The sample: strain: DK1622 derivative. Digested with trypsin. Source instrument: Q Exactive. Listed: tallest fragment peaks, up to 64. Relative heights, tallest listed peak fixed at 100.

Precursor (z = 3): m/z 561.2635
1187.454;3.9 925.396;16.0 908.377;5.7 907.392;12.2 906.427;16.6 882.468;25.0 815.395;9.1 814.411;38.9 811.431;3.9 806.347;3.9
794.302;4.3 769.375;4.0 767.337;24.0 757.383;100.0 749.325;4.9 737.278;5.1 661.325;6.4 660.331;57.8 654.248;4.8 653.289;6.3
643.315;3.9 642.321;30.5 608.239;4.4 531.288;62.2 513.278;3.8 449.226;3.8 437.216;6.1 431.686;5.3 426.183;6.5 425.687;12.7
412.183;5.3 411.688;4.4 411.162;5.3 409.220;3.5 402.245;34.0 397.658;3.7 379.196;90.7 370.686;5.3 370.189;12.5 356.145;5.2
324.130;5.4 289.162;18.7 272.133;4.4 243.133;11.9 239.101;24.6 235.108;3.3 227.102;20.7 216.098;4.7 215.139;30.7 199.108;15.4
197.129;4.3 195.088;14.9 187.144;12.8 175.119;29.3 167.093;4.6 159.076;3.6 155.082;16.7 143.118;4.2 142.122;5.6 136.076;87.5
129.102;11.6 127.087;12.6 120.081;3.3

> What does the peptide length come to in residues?
It contains 15 residues.

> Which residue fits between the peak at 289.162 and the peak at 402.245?
Gap 113.083: leucine or isoleucine (L/I), residue mass 113.084.

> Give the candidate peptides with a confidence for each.
IEGHTDNTGPEELNR
Probability: 99%

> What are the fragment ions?
internal GP-CO 127.087; internal GP 155.082; internal TG 159.076; internal GH-CO 167.093; y1 175.119; internal GH 195.088; internal PE-CO 199.108; a2 215.139; internal NT 216.098; internal PE 227.102; b2 243.133; y2-NH3 272.133; y2 289.162; internal EGH 324.130; internal PEE 356.145; y6-H2O^2+ 370.189; y6-NH3^2+ 370.686; y6^2+ 379.196; y3 402.245; a4 409.220; internal GHTD 411.162; b8-H2O^2+ 425.687; b8-NH3^2+ 426.183; b4 437.216; y8-H2O^2+ 449.226; y4-H2O 513.278; y4 531.288; y5-H2O 642.321; b6 653.289; y5 660.331; b7-H2O 749.325; y6 757.383; b7 767.337; y7 814.411; b9-H2O 907.392; b9-NH3 908.377; b9 925.396

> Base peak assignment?
You are looking at y6 at m/z 757.383, which corresponds to the last 6 residues (PEELNR), charge 1+.